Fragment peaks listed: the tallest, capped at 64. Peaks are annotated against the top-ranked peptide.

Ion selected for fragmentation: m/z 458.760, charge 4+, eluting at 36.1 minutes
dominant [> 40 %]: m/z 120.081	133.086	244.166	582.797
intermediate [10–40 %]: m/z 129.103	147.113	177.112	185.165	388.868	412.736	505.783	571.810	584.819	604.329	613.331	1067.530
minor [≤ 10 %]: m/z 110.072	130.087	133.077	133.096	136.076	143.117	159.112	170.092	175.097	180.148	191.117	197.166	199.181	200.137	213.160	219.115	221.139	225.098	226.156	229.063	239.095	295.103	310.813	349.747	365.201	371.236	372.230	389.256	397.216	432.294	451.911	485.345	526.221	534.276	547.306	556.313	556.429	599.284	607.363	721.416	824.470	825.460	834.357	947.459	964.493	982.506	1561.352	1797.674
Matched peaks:
147.113,y1
244.166,y2
485.345,y4
824.470,y7
412.736,y7²⁺
505.783,y9²⁺
556.313,y10²⁺
584.819,y11²⁺
613.331,y12²⁺
389.256,b3
607.363,b5
129.103,y1-H2O
130.087,y1-NH3
226.156,y2-H2O
547.306,y10-H2O²⁺
604.329,y12-H2O²⁺
372.230,b3-NH3
191.117,int. FA-CO
219.115,int. FA
225.098,int. SH
110.072,imm(H)
120.081,imm(F)
Match: KLFAFGGTSVSHDKLPK - 99%
Modifications: none
Molecular formula: C85H134N22O23
Calculated monoisotopic mass: 1830.9992 Da
Backbone bonds with an ion: 9 of 16
Taxon: Homo sapiens
Observed mass: 1831.011 Da
Stretches of unproven order: K1-F3, A4-F5, S9-V10, S11-D13, K14-L15

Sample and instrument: Sample organism: Homo sapiens. Fragment ions were generated by HCD.